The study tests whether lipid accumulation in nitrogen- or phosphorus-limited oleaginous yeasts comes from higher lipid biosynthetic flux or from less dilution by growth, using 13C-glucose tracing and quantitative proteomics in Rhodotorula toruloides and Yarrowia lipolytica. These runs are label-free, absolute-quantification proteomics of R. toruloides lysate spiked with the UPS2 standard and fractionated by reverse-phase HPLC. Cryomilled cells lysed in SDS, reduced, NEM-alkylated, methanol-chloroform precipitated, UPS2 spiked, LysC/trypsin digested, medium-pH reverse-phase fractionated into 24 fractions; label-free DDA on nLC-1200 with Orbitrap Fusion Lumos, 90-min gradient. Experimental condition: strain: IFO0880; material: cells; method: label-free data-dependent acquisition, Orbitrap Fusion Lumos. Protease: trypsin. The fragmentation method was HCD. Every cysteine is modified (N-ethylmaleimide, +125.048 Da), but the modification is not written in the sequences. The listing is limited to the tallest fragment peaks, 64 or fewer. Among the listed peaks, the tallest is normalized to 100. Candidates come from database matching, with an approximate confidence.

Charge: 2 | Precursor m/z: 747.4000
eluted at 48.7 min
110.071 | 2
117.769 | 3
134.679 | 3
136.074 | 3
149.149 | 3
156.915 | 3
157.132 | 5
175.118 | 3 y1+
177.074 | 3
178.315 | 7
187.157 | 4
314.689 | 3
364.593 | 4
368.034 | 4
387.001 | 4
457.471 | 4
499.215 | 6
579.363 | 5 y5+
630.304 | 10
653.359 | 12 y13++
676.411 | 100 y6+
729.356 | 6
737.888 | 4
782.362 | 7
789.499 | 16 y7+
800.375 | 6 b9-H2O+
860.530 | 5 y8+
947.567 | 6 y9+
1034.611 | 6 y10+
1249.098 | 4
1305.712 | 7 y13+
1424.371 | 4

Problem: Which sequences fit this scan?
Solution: STPSSSSALPPPPIR
Reliability: very high, 99%

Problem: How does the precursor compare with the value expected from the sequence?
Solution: m/z (calc) = 747.4016; error = -2.1 ppm.

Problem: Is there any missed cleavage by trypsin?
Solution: No site was missed.